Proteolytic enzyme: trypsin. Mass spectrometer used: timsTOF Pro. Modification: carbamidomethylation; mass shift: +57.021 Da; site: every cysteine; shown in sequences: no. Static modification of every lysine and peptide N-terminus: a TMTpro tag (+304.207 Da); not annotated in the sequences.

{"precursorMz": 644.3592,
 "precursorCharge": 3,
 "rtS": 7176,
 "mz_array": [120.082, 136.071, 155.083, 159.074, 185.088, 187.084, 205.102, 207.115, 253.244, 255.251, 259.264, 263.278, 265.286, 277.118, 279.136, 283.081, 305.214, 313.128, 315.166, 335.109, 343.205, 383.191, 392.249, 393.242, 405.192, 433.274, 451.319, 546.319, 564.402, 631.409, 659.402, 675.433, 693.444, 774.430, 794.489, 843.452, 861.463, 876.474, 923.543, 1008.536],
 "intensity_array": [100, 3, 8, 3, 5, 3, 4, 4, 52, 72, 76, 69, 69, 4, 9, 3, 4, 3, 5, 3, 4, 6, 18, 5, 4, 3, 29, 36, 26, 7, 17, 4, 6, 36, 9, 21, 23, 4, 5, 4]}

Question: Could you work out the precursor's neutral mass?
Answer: Multiplying (m/z − 1.00728) by 3 gives a neutral mass of 1930.056 Da.

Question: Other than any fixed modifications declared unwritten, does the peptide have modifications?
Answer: No modification to report.

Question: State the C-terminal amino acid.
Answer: Lysine (K)

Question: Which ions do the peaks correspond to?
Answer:
451.32 y1
564.40 y2
693.44 y3
794.49 y4
923.54 y5
392.25 b1
546.32 b3
659.40 b4
774.43 b5
861.46 b6
1008.54 b7
675.43 y3-H2O
843.45 b6-H2O
631.41 a4
155.08 internal-PG
277.12 internal-FE
383.19 internal-PGLD
120.08 F immonium
305.21 tag ion

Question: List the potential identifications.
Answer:
  SPGLDSFETEIK	0.99